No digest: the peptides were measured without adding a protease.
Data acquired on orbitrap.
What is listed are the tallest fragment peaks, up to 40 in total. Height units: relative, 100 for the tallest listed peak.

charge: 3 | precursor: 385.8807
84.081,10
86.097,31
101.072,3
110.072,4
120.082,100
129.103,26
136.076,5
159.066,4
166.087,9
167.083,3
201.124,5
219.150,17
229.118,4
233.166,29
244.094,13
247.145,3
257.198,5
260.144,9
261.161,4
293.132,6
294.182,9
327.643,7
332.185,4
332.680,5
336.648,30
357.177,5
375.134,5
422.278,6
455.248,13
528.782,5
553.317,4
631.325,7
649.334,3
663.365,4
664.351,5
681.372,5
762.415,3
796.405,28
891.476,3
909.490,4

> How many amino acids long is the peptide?
Its length is 9 residues.

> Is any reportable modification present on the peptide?
No.

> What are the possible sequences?
VFLDQMKKF
ID confidence: 99%

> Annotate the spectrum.
120.082  imm(F)
86.097  imm(L/I)
233.166  internal FL-CO
796.405  y6
219.150  a2
455.248  y7++
244.094  internal DQ
84.081  imm(K-NH3)
260.144  internal MK
294.182  y2
166.087  y1
422.278  y3
528.782  y8++
357.177  internal LDQ
375.134  internal DQM
257.198  internal KK
664.351  y5-NH3
332.680  y5-NH3++
681.372  y5
201.124  internal LD-CO
261.161  internal FL
553.317  y4
229.118  internal LD
909.490  y7
891.476  y7-H2O
247.145  b2
101.072  imm(Q)

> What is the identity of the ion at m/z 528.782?
m/z 528.782 is labelled y8++, which refers to the last 8 residues (FLDQMKKF), charge 2+.

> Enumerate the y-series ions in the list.
y1, y2, y3, y4, y5, y6, y7 and y8.

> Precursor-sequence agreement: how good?
The expected m/z is 385.8792, making the error +3.9 ppm.

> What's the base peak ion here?
The m/z 120.082 peak is imm(F), meaning the immonium ion of phenylalanine.